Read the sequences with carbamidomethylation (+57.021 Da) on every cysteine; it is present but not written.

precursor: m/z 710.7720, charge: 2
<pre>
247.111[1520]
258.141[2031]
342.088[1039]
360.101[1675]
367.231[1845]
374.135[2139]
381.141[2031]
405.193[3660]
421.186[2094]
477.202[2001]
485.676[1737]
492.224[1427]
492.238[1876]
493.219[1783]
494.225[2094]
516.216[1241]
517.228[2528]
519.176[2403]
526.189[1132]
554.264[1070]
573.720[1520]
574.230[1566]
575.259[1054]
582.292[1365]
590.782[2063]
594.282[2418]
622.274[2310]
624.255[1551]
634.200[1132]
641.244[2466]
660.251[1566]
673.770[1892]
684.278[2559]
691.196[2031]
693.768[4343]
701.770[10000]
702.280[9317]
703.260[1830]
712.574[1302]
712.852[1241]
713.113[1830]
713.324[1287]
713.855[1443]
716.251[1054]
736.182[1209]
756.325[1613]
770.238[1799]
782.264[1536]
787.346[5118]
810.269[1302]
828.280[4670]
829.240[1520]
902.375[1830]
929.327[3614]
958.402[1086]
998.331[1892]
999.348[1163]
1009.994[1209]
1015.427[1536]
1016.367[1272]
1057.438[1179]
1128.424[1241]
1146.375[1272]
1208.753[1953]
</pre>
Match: [Gln->pyro-Glu]-QYDEDGHTSEEK 0.99
Elemental formula: C58H81N15O27; Precursor mass error: -9.3 ppm; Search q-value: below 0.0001; Protein match: Kinesin light chain 4 (KLC4, Q9NSK0); Protein's organism: Homo sapiens; Measured neutral mass: 1419.529 Da; Order not shown by the fragments: Q1-Y2, G6-H7, E10-K12
Fragment ions:
ion	m/z
a2	247.111
y2-H2O	258.141
int. DED	360.101
y3	405.193
y4	492.224
y9²⁺	516.216
b4	519.176
y10²⁺	573.720
y5-H2O	575.259
b5	634.200
parent-H2O²⁺	701.770
y6-NH3	713.324
y7	787.346
b7-H2O	810.269
b7	828.280
y8	902.375
b8	929.327
b9-H2O	998.331
b9-NH3	999.348
b9	1016.367
y10-H2O	1128.424

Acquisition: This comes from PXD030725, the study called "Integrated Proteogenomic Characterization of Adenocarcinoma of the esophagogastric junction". Taxon: Homo sapiens. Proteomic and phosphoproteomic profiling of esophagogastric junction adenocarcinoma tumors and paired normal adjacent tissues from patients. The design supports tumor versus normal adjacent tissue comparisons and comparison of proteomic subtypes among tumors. Sample conditions: material: esophagogastric junction tissue. Digested with trypsin. Analysis was carried out on autoflex.